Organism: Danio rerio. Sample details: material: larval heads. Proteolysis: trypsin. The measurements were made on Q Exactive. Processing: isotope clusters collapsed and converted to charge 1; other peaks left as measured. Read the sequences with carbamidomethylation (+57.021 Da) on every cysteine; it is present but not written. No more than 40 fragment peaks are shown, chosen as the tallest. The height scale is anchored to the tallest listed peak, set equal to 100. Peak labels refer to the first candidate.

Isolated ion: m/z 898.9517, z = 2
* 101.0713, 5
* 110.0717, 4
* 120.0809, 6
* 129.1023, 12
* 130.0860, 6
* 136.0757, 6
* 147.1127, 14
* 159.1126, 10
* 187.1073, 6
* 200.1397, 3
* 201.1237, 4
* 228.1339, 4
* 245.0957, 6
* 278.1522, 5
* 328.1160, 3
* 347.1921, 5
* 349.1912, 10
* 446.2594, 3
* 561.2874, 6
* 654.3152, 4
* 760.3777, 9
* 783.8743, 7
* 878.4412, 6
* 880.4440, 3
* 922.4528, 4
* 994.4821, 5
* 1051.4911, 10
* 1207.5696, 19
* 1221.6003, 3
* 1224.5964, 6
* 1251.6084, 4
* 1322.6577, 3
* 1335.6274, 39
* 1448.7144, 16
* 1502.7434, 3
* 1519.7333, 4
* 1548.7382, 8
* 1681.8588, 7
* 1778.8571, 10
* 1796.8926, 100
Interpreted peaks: 147.1127 (y1), 278.1522 (y2), 349.1912 (y3), 1681.8588 (y14), 878.4412 (b7), 1207.5696 (b10), 1335.6274 (b11), 1448.7144 (b12), 1519.7333 (b13), 760.3777 (b13(2+)), 129.1023 (y1-H2O), 130.0860 (y1-NH3), 1502.7434 (b13-NH3), 201.1237 (a2), 1796.8926 (parent), 101.0713 (Imm-Q), 110.0717 (Imm-H)
Possible sequences:
1. DLQHRLDEAEQIAMK | almost certain, 99%
Modifications: none
Precursor mass error: +0.1 ppm
Cleavages seen: 7 of 14
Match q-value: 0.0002
Residues the ladder does not order: L2-D7, E8-E10